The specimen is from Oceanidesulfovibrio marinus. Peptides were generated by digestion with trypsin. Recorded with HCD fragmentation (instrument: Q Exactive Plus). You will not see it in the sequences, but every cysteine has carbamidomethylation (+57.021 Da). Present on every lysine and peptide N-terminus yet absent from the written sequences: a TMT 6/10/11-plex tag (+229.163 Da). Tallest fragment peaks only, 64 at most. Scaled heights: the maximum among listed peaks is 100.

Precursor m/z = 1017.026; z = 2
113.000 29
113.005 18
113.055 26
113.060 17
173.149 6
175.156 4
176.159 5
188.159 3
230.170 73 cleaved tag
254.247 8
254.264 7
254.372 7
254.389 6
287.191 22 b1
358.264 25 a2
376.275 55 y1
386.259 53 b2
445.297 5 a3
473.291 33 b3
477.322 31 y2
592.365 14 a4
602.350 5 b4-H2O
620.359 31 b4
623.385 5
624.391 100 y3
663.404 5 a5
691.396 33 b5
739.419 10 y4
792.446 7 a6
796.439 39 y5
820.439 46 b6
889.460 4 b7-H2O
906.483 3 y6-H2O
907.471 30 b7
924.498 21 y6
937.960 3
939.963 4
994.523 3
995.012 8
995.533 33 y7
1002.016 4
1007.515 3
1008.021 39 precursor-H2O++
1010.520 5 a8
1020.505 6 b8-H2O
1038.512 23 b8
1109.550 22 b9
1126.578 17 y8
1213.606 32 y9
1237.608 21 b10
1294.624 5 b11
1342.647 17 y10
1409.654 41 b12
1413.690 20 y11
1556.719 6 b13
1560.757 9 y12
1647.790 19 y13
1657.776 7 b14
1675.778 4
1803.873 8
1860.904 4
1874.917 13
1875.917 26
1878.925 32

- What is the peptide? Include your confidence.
  GVSFAESMAQGDFTK
Chance of being right: 99%

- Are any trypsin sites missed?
  No.

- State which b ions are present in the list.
  b1, b2, b3, b4, b5, b6, b7, b8, b9, b10, b11, b12, b13 and b14.

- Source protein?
  HAMP domain-containing protein (E8L03_10470, A0ABX6NFI5), residues 348 to 362; the same sequence is also encoded elsewhere (other genes: 1).

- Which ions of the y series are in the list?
  y1, y2, y3, y4, y5, y6, y7, y8, y9, y10, y11, y12 and y13.